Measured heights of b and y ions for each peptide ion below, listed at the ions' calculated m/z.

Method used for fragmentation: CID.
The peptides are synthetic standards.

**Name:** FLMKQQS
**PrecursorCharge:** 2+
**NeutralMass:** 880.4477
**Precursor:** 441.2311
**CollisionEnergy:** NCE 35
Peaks
234.108 [80] y2
261.160 [480] b2
311.155 [10] y5 2+
362.167 [20] y3
367.697 [30] y6 2+
388.710 [270] b6 2+
392.200 [70] b3
490.262 [130] y4
520.295 [10] b4
621.302 [1000] y5
648.354 [50] b5
734.387 [30] y6
776.412 [70] b6

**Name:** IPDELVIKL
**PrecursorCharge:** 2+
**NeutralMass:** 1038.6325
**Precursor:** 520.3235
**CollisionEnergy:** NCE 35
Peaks
211.144 [30] b2
260.197 [90] y2
326.171 [20] b3
373.281 [50] y3
455.214 [140] b4
463.781 [1000] y8 2+
472.349 [40] y4
568.298 [30] b5
585.433 [40] y5
667.366 [190] b6
714.476 [40] y6
780.450 [230] b7
829.503 [130] y7
908.545 [40] b8
926.556 [230] y8

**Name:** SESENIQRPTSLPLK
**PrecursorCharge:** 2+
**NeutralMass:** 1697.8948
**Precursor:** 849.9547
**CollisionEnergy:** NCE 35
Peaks
260.197 [20] y2
357.250 [410] y3
433.157 [30] b4
470.334 [50] y4
520.317 [10] y9 2+
547.199 [20] b5
557.366 [40] y5
576.859 [20] y10 2+
615.291 [50] b11 2+
633.880 [240] y11 2+
658.413 [20] y6
660.284 [40] b6
671.833 [30] b12 2+
698.401 [50] y12 2+
720.360 [40] b13 2+
741.917 [640] y13 2+
755.466 [250] y7
776.902 [50] b14 2+
788.342 [10] b7
806.439 [20] y14 2+
911.567 [190] y8
944.443 [280] b8
1039.626 [190] y9
1041.496 [30] b9
1142.544 [60] b10
1152.710 [60] y10
1229.576 [80] b11
1266.753 [80] y11
1342.660 [1000] b12
1482.828 [10] y13
1552.797 [140] b14

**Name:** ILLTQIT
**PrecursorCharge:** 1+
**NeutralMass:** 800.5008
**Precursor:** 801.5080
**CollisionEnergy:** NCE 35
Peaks
340.259 [40] b3
361.208 [40] y3
441.307 [30] b4
462.256 [70] y4
569.366 [450] b5
575.340 [60] y5
682.450 [1000] b6

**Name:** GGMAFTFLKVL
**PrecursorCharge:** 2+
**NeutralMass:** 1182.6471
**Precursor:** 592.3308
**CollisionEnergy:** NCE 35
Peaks
231.170 [240] y2
246.091 [20] b3
317.128 [50] b4
359.265 [210] y3
464.196 [150] b5
469.789 [20] y8 2+
472.349 [80] y4
477.249 [360] b9 2+
526.784 [1000] b10 2+
535.309 [70] y9 2+
563.820 [50] y10 2+
565.244 [120] b6
619.418 [90] y5
712.312 [70] b7
720.465 [170] y6
825.396 [310] b8
867.534 [130] y7
938.571 [50] y8
953.491 [860] b9
1052.560 [750] b10

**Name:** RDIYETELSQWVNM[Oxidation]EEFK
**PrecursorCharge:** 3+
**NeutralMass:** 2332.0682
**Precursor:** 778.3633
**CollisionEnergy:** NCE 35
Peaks
272.135 [29] b2
276.637 [29] y4 2+
294.181 [143] y2
339.166 [14] b5 2+
350.155 [14] y5 2+
385.219 [43] b3
389.690 [14] b6 2+
407.176 [29] y6 2+
423.224 [86] y3
454.211 [29] b7 2+
456.710 [57] y7 2+
510.753 [314] b8 2+
548.283 [57] b4
549.750 [186] y8 2+
552.266 [171] y4
554.269 [100] b9 2+
613.779 [143] y9 2+
618.299 [143] b10 2+
657.295 [457] y10 2+
677.325 [129] b5
699.302 [214] y5
711.338 [814] b11 2+
713.837 [129] y11 2+
760.873 [971] b12 2+
813.345 [1000] y6
817.894 [129] b13 2+
828.882 [628] y13 2+
891.412 [186] b14 2+
893.404 [71] y14 2+
907.416 [314] b7
912.413 [614] y7
955.933 [143] b15 2+
974.935 [29] y15 2+
1020.500 [857] b8
1031.477 [71] y16 2+
1088.991 [57] y17 2+
1093.989 [243] b17 2+
1098.492 [314] y8
1107.532 [100] b9
1226.551 [71] y9
1235.590 [271] b10
1313.583 [86] y10
1421.670 [43] b11
1426.667 [57] y11